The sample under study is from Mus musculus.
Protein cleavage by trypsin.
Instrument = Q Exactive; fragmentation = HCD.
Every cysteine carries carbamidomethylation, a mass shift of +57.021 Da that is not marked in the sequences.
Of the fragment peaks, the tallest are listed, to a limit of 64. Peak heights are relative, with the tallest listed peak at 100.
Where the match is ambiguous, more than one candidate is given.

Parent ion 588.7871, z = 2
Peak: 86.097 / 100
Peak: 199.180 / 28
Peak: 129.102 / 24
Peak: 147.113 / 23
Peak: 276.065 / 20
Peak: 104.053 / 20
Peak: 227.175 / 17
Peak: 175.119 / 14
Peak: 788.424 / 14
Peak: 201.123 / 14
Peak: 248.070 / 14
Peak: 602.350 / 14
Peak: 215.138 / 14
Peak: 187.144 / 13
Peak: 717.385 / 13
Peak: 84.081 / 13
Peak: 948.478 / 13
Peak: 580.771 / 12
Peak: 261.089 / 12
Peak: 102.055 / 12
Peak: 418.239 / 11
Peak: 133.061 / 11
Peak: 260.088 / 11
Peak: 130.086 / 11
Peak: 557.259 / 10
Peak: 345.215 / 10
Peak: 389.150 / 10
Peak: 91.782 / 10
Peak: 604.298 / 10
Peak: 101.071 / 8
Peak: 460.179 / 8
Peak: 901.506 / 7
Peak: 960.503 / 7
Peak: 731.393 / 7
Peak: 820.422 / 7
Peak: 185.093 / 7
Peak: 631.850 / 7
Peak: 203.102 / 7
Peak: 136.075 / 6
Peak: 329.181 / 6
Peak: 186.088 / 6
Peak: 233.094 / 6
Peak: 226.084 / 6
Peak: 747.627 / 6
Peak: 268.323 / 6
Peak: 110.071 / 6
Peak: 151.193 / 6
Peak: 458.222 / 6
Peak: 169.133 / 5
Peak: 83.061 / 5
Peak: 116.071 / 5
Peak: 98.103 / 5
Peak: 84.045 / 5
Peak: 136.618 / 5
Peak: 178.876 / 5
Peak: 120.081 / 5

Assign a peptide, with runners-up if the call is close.
N(+0.98)CLALADDRK 0.99

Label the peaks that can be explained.
* 147.113 = y1
* 418.239 = y3
* 604.298 = y5
* 717.385 = y6
* 788.424 = y7
* 901.506 = y8
* 276.065 = b2
* 389.150 = b3
* 460.179 = b4
* 129.102 = y1-18
* 130.086 = y1-17
* 248.070 = a2
* 84.081 = Imm-K-17
* 86.097 = Imm-L/I